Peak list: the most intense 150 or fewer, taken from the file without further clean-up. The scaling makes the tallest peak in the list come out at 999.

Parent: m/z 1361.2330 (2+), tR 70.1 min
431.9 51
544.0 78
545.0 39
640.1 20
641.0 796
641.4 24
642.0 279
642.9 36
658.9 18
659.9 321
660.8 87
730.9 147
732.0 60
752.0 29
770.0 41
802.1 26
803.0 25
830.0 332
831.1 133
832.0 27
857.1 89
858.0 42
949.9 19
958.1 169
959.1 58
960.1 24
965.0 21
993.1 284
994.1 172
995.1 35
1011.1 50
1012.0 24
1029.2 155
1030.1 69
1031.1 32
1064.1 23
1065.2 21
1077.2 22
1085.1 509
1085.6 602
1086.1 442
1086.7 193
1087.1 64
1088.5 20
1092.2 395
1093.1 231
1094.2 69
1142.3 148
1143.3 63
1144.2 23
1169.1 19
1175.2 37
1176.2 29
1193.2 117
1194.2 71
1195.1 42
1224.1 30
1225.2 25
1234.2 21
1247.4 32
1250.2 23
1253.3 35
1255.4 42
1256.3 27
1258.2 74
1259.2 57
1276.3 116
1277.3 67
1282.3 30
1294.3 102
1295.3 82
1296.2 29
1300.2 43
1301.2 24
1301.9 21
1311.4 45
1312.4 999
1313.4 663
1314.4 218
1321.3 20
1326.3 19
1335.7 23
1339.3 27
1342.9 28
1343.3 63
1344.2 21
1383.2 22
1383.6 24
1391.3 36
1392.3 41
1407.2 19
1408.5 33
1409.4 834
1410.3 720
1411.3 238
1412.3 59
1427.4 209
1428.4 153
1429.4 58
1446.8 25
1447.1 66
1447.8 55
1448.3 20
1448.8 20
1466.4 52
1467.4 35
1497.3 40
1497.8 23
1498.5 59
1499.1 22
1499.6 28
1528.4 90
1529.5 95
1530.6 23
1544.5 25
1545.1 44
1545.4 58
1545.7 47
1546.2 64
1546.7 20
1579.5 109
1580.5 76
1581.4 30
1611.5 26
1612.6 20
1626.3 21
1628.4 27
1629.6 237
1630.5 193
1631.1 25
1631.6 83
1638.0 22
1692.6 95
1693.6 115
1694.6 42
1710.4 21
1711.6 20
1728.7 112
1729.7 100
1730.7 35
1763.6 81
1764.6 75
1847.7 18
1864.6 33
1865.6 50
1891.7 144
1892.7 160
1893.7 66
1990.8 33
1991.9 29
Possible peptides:
#1 (+229.16)-SDIDAVYVTTN(+0.98)GIIATSEPPAK(+229.16) (confidence 98%)
Theoretical neutral mass: 2720.4526 Da; Intensity explained: 65%; Bond coverage: 18 of 21; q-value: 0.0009; Taxon: Homo sapiens; Observed mass: 2720.451 Da; Stretches of unproven order: S1-D2, P20-K22
Interpreted peaks: 431.9: b(2), 544.0: y(3), 545.0: b(3), 641.0: y(4), 659.9: b(4), 660.8: b(4) isotope, 730.9: b(5), 732.0: b(5) isotope, 752.0: y(5)-H2O, 770.0: y(5), 802.1: a(6), 830.0: b(6), 831.1: b(6) isotope, 857.1: y(6), 858.0: y(6) isotope, 958.1: y(7), 959.1: y(7) isotope, 993.1: b(7), 994.1: b(7) isotope, 1029.2: y(8), 1030.1: y(8) isotope, 1092.2: b(8), 1093.1: b(8) isotope, 1142.3: y(9), 1143.3: y(9) isotope, 1175.2: b(9)-H2O, 1193.2: b(9), 1194.2: b(9) isotope, 1255.4: y(10), 1256.3: y(10) isotope, 1276.3: b(10)-H2O, 1277.3: b(10)-H2O isotope, 1294.3: b(10), 1312.4: y(11), 1313.4: y(11) isotope, 1391.3: b(11)-H2O, 1392.3: b(11)-NH3, 1409.4: b(11), 1410.3: b(11) isotope, 1427.4: y(12), 1428.4: y(12) isotope, 1466.4: b(12), 1467.4: b(12) isotope, 1528.4: y(13), 1529.5: y(13) isotope, 1579.5: b(13), 1580.5: b(13) isotope, 1611.5: y(14)-H2O, 1629.6: y(14), 1630.5: y(14) isotope, 1692.6: b(14), 1693.6: b(14) isotope, 1728.7: y(15), 1729.7: y(15) isotope, 1763.6: b(15), 1764.6: b(15) isotope, 1864.6: b(16), 1891.7: y(16), 1892.7: y(16) isotope

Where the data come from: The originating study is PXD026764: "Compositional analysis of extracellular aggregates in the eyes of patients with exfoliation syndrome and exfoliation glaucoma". Organism of origin: Homo sapiens. Conditions of this sample: material: lens capsule; fraction: 17% acetonitrile elution step. Digested with trypsin. Acquired on Orbitrap Fusion with CID. Fragment m/z values are accurate only to about 0.5.